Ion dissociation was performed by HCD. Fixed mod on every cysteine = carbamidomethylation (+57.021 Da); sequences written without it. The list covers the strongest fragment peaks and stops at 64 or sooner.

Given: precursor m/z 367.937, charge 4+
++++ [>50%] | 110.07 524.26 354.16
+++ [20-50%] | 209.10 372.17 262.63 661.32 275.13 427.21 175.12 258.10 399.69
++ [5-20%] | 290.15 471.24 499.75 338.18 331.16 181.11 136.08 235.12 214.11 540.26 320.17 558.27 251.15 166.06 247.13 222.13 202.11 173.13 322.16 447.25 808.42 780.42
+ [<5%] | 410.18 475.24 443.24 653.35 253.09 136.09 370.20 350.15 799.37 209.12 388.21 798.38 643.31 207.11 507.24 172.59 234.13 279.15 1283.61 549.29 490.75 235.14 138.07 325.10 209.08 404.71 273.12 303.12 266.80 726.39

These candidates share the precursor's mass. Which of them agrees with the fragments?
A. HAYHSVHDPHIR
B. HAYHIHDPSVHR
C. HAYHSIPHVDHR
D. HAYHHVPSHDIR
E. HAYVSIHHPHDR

E, which is HAYVSIHHPHDR.

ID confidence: firm, 99%
Fragment matches:
- 175.12: y1
- 290.15: y2
- 427.21: y3
- 214.11: y3++
- 524.26: y4
- 262.63: y4++
- 661.32: y5
- 331.16: y5++
- 798.38: y6
- 399.69: y6++
- 266.80: y6+++
- 499.75: y8++
- 549.29: y9++
- 209.10: b2
- 372.17: b3
- 471.24: b4
- 558.27: b5
- 808.42: b7
- 404.71: b7++
- 273.12: y2-NH3
- 410.18: y3-NH3
- 643.31: y5-H2O
- 322.16: y5-H2O++
- 490.75: y8-H2O++
- 354.16: b3-H2O
- 540.26: b5-H2O
- 653.35: b6-H2O
- 181.11: a2
- 443.24: a4
- 780.42: a7
- 235.12: internal-HP
- 247.13: internal-HH-CO
- 251.15: internal-IH
- 253.09: internal-HD
- 275.13: internal-HH
- 320.17: internal-SIH-H2O
- 338.18: internal-SIH
- 350.15: internal-PHD
- 388.21: internal-IHH
- 475.24: internal-SIHH
- 110.07: immonium H
- 136.08: immonium Y